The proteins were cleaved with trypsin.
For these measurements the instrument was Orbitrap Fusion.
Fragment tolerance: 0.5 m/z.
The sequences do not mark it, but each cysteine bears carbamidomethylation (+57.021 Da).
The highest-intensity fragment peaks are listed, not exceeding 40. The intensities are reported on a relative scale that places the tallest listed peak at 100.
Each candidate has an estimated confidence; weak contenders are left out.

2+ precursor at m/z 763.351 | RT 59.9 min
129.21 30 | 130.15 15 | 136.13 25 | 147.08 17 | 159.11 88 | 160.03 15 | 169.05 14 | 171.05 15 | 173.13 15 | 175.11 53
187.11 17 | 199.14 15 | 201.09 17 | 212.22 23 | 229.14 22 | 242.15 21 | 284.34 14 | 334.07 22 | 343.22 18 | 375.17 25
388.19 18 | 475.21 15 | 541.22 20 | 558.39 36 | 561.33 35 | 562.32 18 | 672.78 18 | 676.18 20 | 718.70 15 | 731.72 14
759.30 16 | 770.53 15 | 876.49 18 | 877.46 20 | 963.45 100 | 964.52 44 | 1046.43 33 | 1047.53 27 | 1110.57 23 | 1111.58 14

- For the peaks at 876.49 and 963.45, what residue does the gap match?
  The spacing comes out at 86.96. That corresponds to serine (S), residue mass 87.03.

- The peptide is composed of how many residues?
  Peptide length = 14 residues.

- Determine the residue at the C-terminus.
  Arginine [R].

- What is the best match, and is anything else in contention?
  GTAWM[Oxidation]SLSDSVAER
Assignment confidence: very strong

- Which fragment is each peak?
  175.11 [y1]; 375.17 [y3]; 561.33 [y5]; 876.49 [y8]; 963.45 [y9]; 1110.57 [y10]; 212.22 [b3-18]; 388.19 [a4]; 964.52 [y9 iso1]; 1111.58 [y10 iso1]

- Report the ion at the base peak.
  The ion y9 accounts for m/z 963.45: the last 9 residues (SLSDSVAER), charge 1+.